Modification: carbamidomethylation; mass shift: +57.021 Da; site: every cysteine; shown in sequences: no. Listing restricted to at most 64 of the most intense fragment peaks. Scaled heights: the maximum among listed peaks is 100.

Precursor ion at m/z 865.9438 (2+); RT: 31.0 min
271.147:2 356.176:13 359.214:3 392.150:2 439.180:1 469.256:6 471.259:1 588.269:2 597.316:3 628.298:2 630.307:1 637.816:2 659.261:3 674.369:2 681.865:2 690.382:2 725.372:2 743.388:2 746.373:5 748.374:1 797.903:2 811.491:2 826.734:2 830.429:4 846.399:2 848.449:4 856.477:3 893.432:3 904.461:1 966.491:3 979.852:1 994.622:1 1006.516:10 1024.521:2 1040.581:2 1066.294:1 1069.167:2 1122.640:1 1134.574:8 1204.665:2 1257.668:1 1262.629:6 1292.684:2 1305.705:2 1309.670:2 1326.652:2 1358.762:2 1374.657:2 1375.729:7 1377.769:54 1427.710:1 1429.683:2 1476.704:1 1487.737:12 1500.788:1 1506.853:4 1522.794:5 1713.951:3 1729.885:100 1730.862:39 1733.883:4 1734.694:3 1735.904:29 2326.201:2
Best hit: AHFLQGALFEEELAR
Conf.: high
Formula: C79H119N21O23
Bonds covered: 8 of 14
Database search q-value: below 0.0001
Source protein: Stabilin-1 (STAB1, Q9NY15)
Precursor neutral mass: 1729.873 Da
Interpreted peaks: y6 746.373 | y7 893.432 | y8 1006.516 | y10 1134.574 | y11 1262.629 | y12 1375.729 | y13 1522.794 | y14^2 830.429 | b3 356.176 | b4 469.256 | b5 597.316 | b7 725.372 | y4-NH3 471.259

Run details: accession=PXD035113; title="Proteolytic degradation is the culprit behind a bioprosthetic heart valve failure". Sample species: Homo sapiens. Proteins were cut into peptides with trypsin. For these measurements the instrument was maXis.